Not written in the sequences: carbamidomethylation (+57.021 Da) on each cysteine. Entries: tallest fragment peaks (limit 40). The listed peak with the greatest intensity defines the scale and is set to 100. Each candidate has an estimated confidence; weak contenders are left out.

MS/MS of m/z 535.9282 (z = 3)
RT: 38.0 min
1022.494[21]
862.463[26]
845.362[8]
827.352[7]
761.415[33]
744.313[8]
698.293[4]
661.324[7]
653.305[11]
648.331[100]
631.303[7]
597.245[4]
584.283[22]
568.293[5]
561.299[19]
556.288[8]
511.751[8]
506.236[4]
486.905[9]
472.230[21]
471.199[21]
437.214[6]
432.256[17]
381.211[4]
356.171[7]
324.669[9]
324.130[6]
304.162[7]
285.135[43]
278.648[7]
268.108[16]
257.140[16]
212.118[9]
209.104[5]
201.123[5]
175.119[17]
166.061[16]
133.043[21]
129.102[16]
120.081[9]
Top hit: FHADICTLSEKER
Reliability: secure, 99%
Could also be: n/a
PTMs: only the fixed ones; Taxon: Homo sapiens; Residues whose order the peaks leave open: none
Assigned peaks:
y(1) +R: 175.119
y(2) +E: 304.162
y(3) +K: 432.256
y(4) +E: 561.299
y(5) +S: 648.331
y(5)++: 324.669
y(6) +L: 761.415
y(6)++: 381.211
y(7) +T: 862.463
y(8) +C: 1022.494
y(8)++: 511.751
y(9)++ +I: 568.293
y(11)++ +AD: 661.324
y(12)+++ +H: 486.905
b(2) +FH: 285.135
b(3) +A: 356.171
b(4) +D: 471.199
b(5) +I: 584.283
b(6) +C: 744.313
b(7) +T: 845.362
y(5)-NH3: 631.303
b(7)-H2O: 827.352
a(2): 257.140
a(5): 556.288
int LS: 201.123
int HA: 209.104
int HAD: 324.130
int HADI: 437.214
imm. F: 120.081
imm. C(cam): 133.043

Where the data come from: Species sampled: Homo sapiens. Sample details: clinical group: histologically normal; time: fetal; material: gut; extract: basic reversed-phase peptide fractionation; method: basic reversed-phase fractionation, LTQ Orbitrap Elite; fraction: 05. Precursors were fragmented using HCD.